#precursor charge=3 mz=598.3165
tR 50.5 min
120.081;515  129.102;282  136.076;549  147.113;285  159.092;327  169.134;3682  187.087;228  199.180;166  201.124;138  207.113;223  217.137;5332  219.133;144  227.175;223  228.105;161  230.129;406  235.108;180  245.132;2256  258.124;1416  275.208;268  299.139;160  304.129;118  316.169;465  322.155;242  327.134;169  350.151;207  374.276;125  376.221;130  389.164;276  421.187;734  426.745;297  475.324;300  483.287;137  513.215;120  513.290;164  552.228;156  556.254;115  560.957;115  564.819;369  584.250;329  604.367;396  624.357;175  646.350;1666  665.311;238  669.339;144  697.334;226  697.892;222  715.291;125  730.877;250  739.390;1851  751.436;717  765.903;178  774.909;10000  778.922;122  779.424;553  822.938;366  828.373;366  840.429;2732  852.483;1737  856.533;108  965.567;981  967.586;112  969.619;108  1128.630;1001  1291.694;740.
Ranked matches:
- LMAWYYITFETVKK - 0.99
Elemental formula: C88H129N17O21S | Calculated monoisotopic mass: 1791.9270 Da | Precursor mass error: +0.4 ppm | Measured neutral mass: 1791.928 Da | Order taken from the database: none
Fragment ions:
774.91 → y12(2+)
217.14 → a2
840.43 → y13(2+)
245.13 → b2
739.39 → y11(2+)
852.48 → y7
646.35 → y10(2+)
258.12 → int(AW)
1128.63 → y9
965.57 → y8
1291.69 → y10
421.19 → int(AWY)
751.44 → y6
136.08 → imm Y
120.08 → imm F
316.17 → b3
230.13 → int(AW-CO)
604.37 → y5
564.82 → y9(2+)
828.37 → b6
584.25 → int(AWYY)
159.09 → imm W
475.32 → y4
426.75 → y7(2+)
147.11 → y1
129.10 → y1-H2O
389.16 → int(MAW)
275.21 → y2
730.88 → y11-NH3(2+)
322.16 → int(WY-CO)
665.31 → b5
350.15 → int(WY)
765.90 → y12-H2O(2+)
327.13 → int(YY)
299.14 → int(YY-CO)
552.23 → int(MAWY)
201.12 → int(TV)
483.29 → y8(2+)
376.22 → y6(2+)
374.28 → y3
513.22 → int(WYY)

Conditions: Precursors were fragmented using HCD. The peptides are synthetic standards.